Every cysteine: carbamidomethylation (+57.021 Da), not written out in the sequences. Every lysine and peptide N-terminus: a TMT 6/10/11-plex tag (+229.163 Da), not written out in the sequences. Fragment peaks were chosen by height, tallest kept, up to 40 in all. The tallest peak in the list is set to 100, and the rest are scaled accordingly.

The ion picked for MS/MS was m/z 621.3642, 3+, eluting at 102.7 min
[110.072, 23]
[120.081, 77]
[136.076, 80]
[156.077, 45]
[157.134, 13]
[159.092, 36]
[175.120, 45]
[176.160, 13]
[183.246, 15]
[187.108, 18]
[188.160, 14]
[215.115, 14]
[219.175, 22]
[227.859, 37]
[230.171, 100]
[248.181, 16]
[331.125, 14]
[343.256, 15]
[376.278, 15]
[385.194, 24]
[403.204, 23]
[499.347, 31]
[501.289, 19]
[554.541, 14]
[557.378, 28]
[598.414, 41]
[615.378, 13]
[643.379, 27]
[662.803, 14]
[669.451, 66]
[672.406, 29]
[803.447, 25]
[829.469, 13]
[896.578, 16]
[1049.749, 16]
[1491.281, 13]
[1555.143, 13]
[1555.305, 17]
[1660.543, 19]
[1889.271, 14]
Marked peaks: y1 +R (175.120), y5 (557.378), y6 +D (672.406), y7 +M (803.447), b1 +I (343.256), b3 +VG (499.347), b4 +V (598.414), b5 +A (669.451), b7 +LN (896.578), Imm-Y (136.076), tag ion (230.171)
Peptide call: IVGVALNYMDVVLAR
Confidence: 0.99
Not ruled out: none found
Modifications: only the fixed ones; Molecular formula: C82[13C]4H145N20[15N]O22S; Cleavages seen: 9 of 14; Measured neutral mass: 1861.071 Da; Order not shown by the fragments: V2-G3, L6-N7, V11-A14

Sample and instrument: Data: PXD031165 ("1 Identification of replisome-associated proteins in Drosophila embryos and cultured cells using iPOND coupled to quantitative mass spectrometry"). The material is from Drosophila melanogaster. Conditions of this sample: extract: iPOND streptavidin pull-down of EdU-labelled nascent chromatin; multiplexed conditions: EdU pulse and thymidine chase replicates. The enzyme used for digestion was trypsin. Which fragmentation method? HCD.